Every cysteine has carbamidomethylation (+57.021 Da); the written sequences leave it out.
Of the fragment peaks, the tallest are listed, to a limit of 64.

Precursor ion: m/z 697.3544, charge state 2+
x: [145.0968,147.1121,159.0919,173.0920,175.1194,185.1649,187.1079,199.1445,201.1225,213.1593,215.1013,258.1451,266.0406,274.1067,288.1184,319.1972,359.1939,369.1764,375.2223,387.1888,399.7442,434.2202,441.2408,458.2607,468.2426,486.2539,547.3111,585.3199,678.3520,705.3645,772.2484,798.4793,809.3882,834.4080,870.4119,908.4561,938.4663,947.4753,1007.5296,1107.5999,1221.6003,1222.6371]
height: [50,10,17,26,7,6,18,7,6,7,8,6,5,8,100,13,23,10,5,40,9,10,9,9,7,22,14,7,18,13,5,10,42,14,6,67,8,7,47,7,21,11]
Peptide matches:
- TADVVVMMLDATK (99%)
Mods: none
Formula: C59H104N14O20S2
Precursor error: -3.6 ppm
Bonds covered: 10 of 12
From protein: Developmentally-regulated GTP-binding protein 2 (Drg2, G3GVH4)
Organism: Cricetulus griseus
Neutral mass: 1392.694 Da
What each peak is:
  145.10 a(2)+
  147.11 y(1)+
  173.09 b(2)+
  187.11 DV-CO internal
  199.14 VV internal
  215.10 DV internal
  288.12 b(3)+
  319.20 y(3)+
  359.19 a(4)+
  369.18 b(4)-H2O+
  387.19 b(4)+
  434.22 y(4)+
  458.26 a(5)+
  468.24 b(5)-H2O+
  486.25 b(5)+
  547.31 y(5)+
  585.32 b(6)+
  678.35 y(6)+
  809.39 y(7)+
  908.46 y(8)+
  1007.53 y(9)+
  1221.60 y(11)+

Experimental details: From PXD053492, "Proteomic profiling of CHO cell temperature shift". Derived from Cricetulus griseus. Experimental condition: strain: CHO-K1 (monoclonal antibody producing); material: cells; medium: SFM-II; treatment: 37 °C (no shift). Digestion of the proteins employed trypsin. Fragmentation was carried out by HCD, with Orbitrap Eclipse as the instrument.